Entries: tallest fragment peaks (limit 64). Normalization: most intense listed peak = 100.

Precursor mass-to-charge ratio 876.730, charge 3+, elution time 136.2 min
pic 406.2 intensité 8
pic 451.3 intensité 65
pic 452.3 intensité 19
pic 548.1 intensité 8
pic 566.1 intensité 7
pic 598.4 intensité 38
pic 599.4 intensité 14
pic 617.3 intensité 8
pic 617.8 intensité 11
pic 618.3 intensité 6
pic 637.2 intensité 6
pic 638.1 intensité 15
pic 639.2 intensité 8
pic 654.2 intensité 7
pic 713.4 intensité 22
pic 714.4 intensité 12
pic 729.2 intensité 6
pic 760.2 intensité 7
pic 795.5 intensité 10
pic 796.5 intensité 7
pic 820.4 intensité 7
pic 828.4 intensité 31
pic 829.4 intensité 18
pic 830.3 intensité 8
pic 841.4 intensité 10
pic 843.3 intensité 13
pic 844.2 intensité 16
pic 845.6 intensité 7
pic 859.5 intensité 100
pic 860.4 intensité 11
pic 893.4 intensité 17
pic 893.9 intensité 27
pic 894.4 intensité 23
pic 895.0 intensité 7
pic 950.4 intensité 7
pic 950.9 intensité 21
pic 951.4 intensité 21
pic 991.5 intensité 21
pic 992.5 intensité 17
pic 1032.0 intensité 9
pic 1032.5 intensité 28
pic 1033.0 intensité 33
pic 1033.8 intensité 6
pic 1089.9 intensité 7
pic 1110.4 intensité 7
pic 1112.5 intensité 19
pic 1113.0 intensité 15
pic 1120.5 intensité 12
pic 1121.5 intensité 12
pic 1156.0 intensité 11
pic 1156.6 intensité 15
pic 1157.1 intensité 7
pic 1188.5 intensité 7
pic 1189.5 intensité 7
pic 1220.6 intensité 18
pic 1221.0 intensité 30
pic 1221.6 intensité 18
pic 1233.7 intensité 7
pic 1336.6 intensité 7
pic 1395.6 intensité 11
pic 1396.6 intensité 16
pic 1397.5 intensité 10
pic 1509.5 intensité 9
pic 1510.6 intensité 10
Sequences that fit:
1. [+42.0106]-M[+15.9949]ESC[+57.0215]YNPGLDGIIEYDDFK[+304.2071]: 99%
PTMs: acetylation on the N-terminus, oxidation on M1, carbamidomethylation on C4 and a TMTpro tag on K19
Calculated mass: 2627.1732 Da
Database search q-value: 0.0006
Protein match: Nuclear factor NF-kappa-B p100 subunit (NFKB2, Q00653)
Order not shown by the fragments: P7-L9, D10-I12
Assignments:
* 406.2 = b3
* 451.3 = y1
* 452.3 = y1+i
* 548.1 = b4-H2O
* 566.1 = b4
* 598.4 = y2
* 599.4 = y2+i
* 617.3 = y7^2
* 713.4 = y3
* 714.4 = y3+i
* 729.2 = b5
* 828.4 = y4
* 829.4 = y4+i
* 843.3 = b6
* 893.9 = y13^2
* 950.9 = y14^2
* 991.5 = y5
* 992.5 = y5+i
* 1032.5 = y15^2
* 1110.4 = b9
* 1112.5 = y16^2
* 1120.5 = y6
* 1156.0 = y17^2
* 1220.6 = y18^2
* 1233.7 = y7
* 1395.6 = b12

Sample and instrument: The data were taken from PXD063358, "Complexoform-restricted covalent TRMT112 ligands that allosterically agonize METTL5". The sample material stems from Homo sapiens. The sample: strain: Ramos; material: cells; extract: streptavidin enrichment of probe-labelled proteins (protein-directed ABPP); method: TMT multiplex, MS3, Orbitrap; multiplexed conditions: DMSO or competitors FWG-1A, FWG-1B, FWG-2A, FWG-2B (50 µM, 3 h) followed by alkyne probes FWG-3A, FWG-3B, FWG-4A, FWG-4B (10 µM, 1 h); fraction: 04. Digestion was done with trypsin. Frag. method: CID. Fragment tolerance: 0.5 m/z.